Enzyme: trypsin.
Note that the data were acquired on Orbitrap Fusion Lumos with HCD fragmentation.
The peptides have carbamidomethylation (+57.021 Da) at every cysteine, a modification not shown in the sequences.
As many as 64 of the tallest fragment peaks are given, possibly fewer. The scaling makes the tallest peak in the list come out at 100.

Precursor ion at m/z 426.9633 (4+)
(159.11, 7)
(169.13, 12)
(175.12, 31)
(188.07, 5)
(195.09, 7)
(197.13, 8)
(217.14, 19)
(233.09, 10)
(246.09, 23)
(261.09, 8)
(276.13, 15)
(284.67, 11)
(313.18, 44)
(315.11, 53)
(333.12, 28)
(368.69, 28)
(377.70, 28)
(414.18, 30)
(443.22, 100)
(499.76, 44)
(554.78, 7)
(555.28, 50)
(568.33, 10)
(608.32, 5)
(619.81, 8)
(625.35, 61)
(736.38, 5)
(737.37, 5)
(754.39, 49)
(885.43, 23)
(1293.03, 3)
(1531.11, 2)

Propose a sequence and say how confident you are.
{"MNSVFQIMEGHQKR": "99%"}

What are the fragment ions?
mz,ion
175.12,y(1) +R
568.33,y(4) +HQK
284.67,y(4)^2
625.35,y(5) +G
313.18,y(5)^2
754.39,y(6) +E
377.70,y(6)^2
885.43,y(7) +M
443.22,y(7)^2
499.76,y(8)^2 +I
246.09,b(2) +MN
333.12,b(3) +S
608.32,y(5)-NH3
736.38,y(6)-H2O
737.37,y(6)-NH3
368.69,y(6)-H2O^2
554.78,y(9)-H2O^2
555.28,y(9)-NH3^2
315.11,b(3)-H2O
414.18,b(4)-H2O
195.09,GH internal
233.09,ME-CO internal
261.09,ME internal
276.13,FQ internal

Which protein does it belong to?
Rmt2 (rmt2, Q2YHI2), residues 249 to 262 (other genes whose proteins hold it: 1).

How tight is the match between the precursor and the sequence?
A theoretical m/z of 426.9632 puts the error at +0.3 ppm.

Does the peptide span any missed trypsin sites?
missed=1; after K13.